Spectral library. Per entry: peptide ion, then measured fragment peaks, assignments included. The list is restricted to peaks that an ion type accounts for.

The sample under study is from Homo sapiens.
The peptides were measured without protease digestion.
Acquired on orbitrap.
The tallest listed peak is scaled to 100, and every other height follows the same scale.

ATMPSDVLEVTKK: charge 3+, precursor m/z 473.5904
(129.102, 88) [y1-H2O]
(130.086, 14) [y1-NH3]
(145.097, 43) [a2]
(147.113, 23) [y1]
(155.081, 25) [b2-H2O]
(173.092, 74) [b2]
(275.208, 13) [y2]
(300.119, 44) [internal PSD]
(376.255, 23) [y3]
(399.187, 30) [internal PSDV]
(475.324, 30) [y4]
(604.366, 34) [y5]
(717.450, 50) [y6]
(816.519, 18) [y7]
(931.544, 36) [y8]
(1018.578, 91) [y9]
(1115.630, 100) [y10]
How sure: near certain

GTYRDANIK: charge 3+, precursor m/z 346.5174
(74.061, 19) [y1^2+]
(84.081, 28) [K-NH3 immonium]
(86.097, 46) [L/I immonium]
(87.056, 2) [N immonium]
(129.103, 32) [y1-H2O]
(130.087, 26) [y1-NH3]
(147.113, 26) [y1]
(159.077, 9) [b2]
(260.198, 6) [y2]
(288.132, 4) [b5-H2O^2+]
(358.705, 3) [y6^2+]
(374.240, 2) [y3]
(380.672, 2) [b7-H2O^2+]
(431.727, 2) [y7-NH3^2+]
(457.216, 3) [internal RDAN]
(490.761, 3) [y8^2+]
(506.237, 4) [internal YRDA]
(760.338, 5) [b7-H2O]
(879.469, 100) [y7]
How sure: near certain

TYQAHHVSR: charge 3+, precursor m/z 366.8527
(110.071, 71) [H immonium]
(112.087, 2) [R-NH3 immonium]
(136.076, 51) [Y immonium]
(158.092, 4) [y1-NH3]
(172.108, 5) [y3-H2O^2+]
(175.119, 22) [y1]
(181.108, 4) [internal AH-CO]
(209.103, 11) [internal AH]
(209.140, 7) [internal HV-CO]
(237.124, 59) [a2]
(237.135, 9) [internal HV]
(245.124, 2) [y2-NH3]
(247.130, 3) [internal HH-CO]
(262.151, 16) [y2]
(275.126, 6) [internal HH]
(292.129, 5) [internal YQ]
(343.208, 3) [y3-H2O]
(346.162, 3) [internal AHH]
(361.219, 30) [y3]
(408.715, 9) [y7-H2O^2+]
(445.231, 2) [internal AHHV]
(481.251, 7) [y4-NH3]
(498.278, 100) [y4]
(499.252, 2) [y8^2+]
(635.337, 67) [y5]
(706.374, 34) [y6]
(817.403, 27) [y7-NH3]
How sure: near certain